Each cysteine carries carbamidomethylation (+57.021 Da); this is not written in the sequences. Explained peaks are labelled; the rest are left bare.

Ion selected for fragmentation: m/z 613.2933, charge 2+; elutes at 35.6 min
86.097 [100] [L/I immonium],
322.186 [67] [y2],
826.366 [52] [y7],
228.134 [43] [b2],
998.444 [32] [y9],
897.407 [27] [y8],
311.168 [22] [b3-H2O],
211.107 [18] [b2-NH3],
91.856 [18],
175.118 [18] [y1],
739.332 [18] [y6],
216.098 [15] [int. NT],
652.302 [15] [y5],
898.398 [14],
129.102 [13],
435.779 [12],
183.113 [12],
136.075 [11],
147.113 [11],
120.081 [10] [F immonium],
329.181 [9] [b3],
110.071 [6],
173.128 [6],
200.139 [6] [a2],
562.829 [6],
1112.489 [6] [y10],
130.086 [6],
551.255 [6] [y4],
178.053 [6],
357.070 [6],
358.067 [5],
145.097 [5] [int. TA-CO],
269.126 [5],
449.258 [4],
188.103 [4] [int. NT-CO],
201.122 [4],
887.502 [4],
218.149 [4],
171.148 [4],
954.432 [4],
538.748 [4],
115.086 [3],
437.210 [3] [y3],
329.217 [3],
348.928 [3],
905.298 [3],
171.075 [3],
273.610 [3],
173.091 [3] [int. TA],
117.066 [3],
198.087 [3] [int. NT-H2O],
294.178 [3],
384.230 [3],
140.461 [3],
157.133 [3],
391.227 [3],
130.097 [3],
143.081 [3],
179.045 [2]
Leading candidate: INTASSTNDFR 0.99
Modified residues: none
Formula: C50H80N16O20
Precursor mass error: -1.2 ppm
Cleavages seen: 10 of 10
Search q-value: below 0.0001
Source protein: Intermembrane lipid transfer protein VPS13 (VPS13, Q07878)
Position in protein: 781-791
Residues whose order the peaks leave open: none

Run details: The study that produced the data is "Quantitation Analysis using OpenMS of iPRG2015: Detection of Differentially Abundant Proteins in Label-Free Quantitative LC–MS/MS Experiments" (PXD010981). The analysed material came from Saccharomyces cerevisiae. Benchmark study testing how statistical analysis affects the detection of differentially abundant proteins in label-free LC-MS/MS. Four samples with a constant yeast tryptic digest background were spiked with six proteins at different known amounts, and each sample was analysed in three acquisitions. This project holds the OpenMS analysis exported to mzTab. Conditions of this sample: strain: S288c (ATCC 204508); material: tryptic digest of whole cells with spiked-in protein digests; spike-in mixture: sample 1. The peptides come from proteins digested with trypsin. Spectra were recorded on Q Exactive using HCD fragmentation.